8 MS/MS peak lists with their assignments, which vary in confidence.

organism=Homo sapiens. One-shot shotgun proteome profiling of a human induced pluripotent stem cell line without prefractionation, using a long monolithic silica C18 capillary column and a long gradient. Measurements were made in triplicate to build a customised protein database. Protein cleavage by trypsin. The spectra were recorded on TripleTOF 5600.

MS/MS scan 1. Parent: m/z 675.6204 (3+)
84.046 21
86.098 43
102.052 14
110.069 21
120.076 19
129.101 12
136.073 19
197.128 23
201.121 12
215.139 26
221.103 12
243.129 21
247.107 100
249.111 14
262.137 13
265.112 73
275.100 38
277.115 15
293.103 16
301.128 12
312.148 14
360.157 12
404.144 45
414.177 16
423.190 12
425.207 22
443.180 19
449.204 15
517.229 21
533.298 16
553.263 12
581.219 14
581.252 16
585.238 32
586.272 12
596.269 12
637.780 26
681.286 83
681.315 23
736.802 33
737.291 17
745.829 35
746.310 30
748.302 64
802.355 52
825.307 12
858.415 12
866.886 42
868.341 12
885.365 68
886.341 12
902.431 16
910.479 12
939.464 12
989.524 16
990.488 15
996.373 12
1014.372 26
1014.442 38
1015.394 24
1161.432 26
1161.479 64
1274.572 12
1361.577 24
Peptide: EYELESLFEHYC(cam)YSR, 0.99
Formula: C91H125N21O30S | Mass error: -11.3 ppm | Bonds covered: 10 of 14 | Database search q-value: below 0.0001 | Observed mass: 2023.839 Da | Order taken from the database: E1-Y2, F8-E9, Y13-R15
Assigned peaks:
* 86.098 = imm(L/I)
* 102.052 = a1
* 110.069 = imm(H)
* 136.073 = imm(Y)
* 201.121 = int SL
* 265.112 = a2
* 275.100 = b2-H2O
* 277.115 = int FE
* 301.128 = int HY
* 404.144 = b3-H2O
* 414.177 = int FEH
* 425.207 = y3
* 443.180 = y6++
* 517.229 = b4-H2O
* 581.252 = y8++
* 585.238 = y4
* 637.780 = y9++
* 681.286 = y10++
* 736.802 = y11-H2O++
* 737.291 = y11-NH3++
* 745.829 = y11++
* 748.302 = y5
* 802.355 = y12++
* 866.886 = y13++
* 868.341 = y6-NH3
* 885.365 = y6
* 996.373 = y7-H2O
* 1161.479 = y8
* 1274.572 = y9
* 1361.577 = y10

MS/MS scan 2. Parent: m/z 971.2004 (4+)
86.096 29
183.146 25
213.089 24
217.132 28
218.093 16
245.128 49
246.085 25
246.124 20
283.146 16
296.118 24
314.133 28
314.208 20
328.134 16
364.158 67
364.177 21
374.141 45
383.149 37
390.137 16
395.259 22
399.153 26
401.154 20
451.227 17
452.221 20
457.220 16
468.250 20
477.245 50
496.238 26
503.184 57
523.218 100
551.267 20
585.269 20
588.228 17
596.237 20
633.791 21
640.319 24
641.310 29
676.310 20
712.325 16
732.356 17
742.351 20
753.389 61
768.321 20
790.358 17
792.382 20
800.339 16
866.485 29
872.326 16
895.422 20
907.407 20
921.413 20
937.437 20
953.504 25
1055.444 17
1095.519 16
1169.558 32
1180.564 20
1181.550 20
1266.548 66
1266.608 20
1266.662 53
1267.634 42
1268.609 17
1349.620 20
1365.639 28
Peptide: NMQEPIALHEMDTSNGVLLPFYDPDTSIIYLC(cam)GK, 0.90
Formula: C172H265N41O55S3 | Mass error: -16.4 ppm | Bonds covered: 11 of 33 | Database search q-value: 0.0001 | Observed mass: 3880.772 Da | Order taken from the database: N1-M2, P5-F21, Y22-D23, P24-T26, C32-K34
Assigned peaks:
* 86.096 = imm(L/I)
* 218.093 = a2
* 246.085 = b2
* 314.133 = int PDT
* 314.208 = int SII
* 364.158 = y3
* 374.141 = b3
* 395.259 = int PIAL
* 451.227 = int ALHE
* 468.250 = y8-H2O++
* 477.245 = y4
* 503.184 = b4
* 523.218 = int PFYD
* 640.319 = y5
* 753.389 = y6
* 790.358 = b14-H2O++
* 866.485 = y7
* 953.504 = y8
* 1169.558 = b21++
* 1266.662 = y11

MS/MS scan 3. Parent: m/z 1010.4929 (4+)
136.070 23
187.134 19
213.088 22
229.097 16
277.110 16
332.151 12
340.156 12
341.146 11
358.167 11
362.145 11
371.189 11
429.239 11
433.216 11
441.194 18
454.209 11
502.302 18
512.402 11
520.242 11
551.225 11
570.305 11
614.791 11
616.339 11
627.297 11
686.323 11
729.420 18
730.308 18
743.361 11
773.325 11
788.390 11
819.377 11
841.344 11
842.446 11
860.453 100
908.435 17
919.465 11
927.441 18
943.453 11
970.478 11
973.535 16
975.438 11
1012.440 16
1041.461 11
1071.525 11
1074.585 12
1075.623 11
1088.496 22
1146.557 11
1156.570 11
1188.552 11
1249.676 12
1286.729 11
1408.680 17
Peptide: AFGSPMIDLSSPVGGSYNLPSLPDIDC(cam)SSTIMLDNIVR, 0.60; else something unlisted, 0.40
Observed mass: 4037.942 Da
Assigned peaks:
* 371.189 = int SSPV
* 441.194 = int PDID
* 616.339 = y5
* 686.323 = b7-H2O
* 729.420 = y6
* 819.377 = b8
* 842.446 = y7-H2O
* 860.453 = y7
* 973.535 = y8
* 1074.585 = y9
* 1088.496 = b11-H2O
* 1408.680 = y12

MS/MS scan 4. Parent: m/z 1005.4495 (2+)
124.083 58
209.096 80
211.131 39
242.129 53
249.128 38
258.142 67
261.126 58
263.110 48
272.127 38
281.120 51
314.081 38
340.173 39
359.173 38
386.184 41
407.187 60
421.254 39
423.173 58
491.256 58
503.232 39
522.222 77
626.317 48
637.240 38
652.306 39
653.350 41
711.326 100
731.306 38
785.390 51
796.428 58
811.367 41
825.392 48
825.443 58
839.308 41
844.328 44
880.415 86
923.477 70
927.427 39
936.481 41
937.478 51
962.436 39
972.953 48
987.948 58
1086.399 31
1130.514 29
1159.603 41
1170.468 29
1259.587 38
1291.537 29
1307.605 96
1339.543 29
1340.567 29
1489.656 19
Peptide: IRDTFC(cam)SYSVMELC(cam)TK, 0.60; else something unlisted, 0.40
Observed mass: 2008.884 Da
Assigned peaks:
* 880.415 = b7
* 1130.514 = b9
* 1489.656 = b12

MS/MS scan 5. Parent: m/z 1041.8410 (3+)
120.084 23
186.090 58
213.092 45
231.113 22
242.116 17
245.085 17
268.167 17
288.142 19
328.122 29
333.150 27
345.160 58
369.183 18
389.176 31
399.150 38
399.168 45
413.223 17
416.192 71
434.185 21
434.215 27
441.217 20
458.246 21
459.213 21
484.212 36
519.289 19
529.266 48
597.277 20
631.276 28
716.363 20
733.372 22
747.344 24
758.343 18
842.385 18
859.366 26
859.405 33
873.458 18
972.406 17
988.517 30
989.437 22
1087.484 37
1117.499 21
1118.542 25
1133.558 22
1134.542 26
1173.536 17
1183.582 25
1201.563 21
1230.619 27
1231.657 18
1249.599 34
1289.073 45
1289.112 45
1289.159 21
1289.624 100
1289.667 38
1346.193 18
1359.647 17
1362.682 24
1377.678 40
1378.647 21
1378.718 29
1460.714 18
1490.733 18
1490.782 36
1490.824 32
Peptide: ANFTLPDVGDFLDEVLFIELQREEADK, 0.90
Formula: C141H215N33O47 | Mass error: -14.0 ppm | Bonds covered: 8 of 26 | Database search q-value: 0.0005 | Observed mass: 3122.501 Da | Order taken from the database: A1-N2, T4-L5, P6-V8, G9-V15, I18-E19, L20-K27
Assigned peaks:
* 120.084 = imm(F)
* 186.090 = b2
* 333.150 = b3
* 416.192 = b4-H2O
* 988.517 = y8
* 1133.558 = y19++
* 1230.619 = y10
* 1289.159 = y22++
* 1289.667 = y22++ isotope
* 1377.678 = y11
* 1460.714 = y25-H2O++
* 1490.782 = y12

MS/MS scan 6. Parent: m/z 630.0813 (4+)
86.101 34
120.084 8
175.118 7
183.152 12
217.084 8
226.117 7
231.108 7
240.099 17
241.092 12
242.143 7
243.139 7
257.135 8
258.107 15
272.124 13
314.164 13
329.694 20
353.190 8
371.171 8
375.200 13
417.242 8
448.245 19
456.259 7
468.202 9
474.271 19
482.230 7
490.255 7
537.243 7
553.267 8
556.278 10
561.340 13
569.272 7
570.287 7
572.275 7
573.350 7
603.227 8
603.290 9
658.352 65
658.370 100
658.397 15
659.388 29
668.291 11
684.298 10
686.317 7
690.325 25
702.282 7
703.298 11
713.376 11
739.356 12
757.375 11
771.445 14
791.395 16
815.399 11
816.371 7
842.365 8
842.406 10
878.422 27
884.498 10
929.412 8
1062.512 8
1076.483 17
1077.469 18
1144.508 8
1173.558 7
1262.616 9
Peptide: TDEQEVINFLLTTEIIPLC(cam)LR, 0.90
Formula: C112H185N27O36S | Mass error: -9.3 ppm | Bonds covered: 8 of 20 | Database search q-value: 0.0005 | Observed mass: 2516.296 Da | Order taken from the database: T1-D2, E3-E5, I7-N8, L10-I15, P17-L20
Assigned peaks:
* 120.084 = imm(F)
* 175.118 = y1
* 217.084 = b2
* 329.694 = y5++
* 371.171 = int PLC(cam)
* 375.200 = int INF
* 474.271 = int VINF
* 603.227 = b5
* 658.370 = y5
* 702.282 = b6
* 771.445 = y6
* 929.412 = b8
* 1076.483 = b9

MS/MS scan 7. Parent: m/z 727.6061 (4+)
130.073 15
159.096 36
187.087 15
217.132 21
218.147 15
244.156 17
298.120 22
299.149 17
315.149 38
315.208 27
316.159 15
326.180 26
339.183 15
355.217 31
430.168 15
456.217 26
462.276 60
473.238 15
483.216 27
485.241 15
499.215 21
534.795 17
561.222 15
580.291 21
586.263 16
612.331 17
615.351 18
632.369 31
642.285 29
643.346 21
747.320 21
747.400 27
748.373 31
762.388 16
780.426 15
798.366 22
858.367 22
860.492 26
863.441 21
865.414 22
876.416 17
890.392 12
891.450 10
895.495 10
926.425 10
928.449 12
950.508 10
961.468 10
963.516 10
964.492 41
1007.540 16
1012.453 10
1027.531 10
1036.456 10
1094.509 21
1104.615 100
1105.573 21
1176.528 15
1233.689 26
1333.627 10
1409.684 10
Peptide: YDVPSNAELWQVSWQPFLDGIFPAK, 0.90
Formula: C139H195N31O38 | Mass error: -11.2 ppm | Bonds covered: 9 of 24 | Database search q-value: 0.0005 | Observed mass: 2906.395 Da | Order taken from the database: Y1-A7, E8-Q15, G20-I21, A24-K25
Assigned peaks:
* 218.147 = y2
* 315.208 = y3
* 462.276 = y4
* 473.238 = int PFLD
* 499.215 = int PSNAE
* 615.351 = y6-NH3
* 632.369 = y6
* 643.346 = int PFLDGI
* 747.320 = b7
* 747.400 = y7
* 858.367 = b8-H2O
* 860.492 = y8
* 1007.540 = y9
* 1104.615 = y10

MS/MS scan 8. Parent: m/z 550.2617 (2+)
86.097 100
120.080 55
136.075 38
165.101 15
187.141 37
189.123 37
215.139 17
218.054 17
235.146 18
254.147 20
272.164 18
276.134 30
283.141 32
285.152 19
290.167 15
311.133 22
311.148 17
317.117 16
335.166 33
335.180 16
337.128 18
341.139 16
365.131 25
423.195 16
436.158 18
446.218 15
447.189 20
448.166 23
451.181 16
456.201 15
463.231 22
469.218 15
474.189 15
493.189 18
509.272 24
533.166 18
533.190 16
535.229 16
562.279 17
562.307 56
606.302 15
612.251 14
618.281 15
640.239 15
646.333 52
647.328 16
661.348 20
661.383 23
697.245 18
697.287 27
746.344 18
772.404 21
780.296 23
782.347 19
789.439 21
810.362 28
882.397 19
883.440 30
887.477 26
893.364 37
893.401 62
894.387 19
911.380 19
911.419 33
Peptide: FQC(cam)GFGLTIG, 0.99
Formula: C50H74N12O14S | Mass error: -7.2 ppm | Bonds covered: 6 of 9 | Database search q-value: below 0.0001 | Observed mass: 1098.509 Da | Order taken from the database: F1-Q2, F5-G6, I9-G10
Assigned peaks:
* 86.097 = imm(L/I)
* 120.080 = imm(F)
* 189.123 = y2
* 272.164 = y3-H2O
* 276.134 = b2
* 290.167 = y3
* 365.131 = int C(cam)GF
* 436.158 = b3
* 493.189 = b4
* 697.287 = b6
* 810.362 = b7
* 893.401 = b8-H2O
* 894.387 = b8-NH3
* 911.419 = b8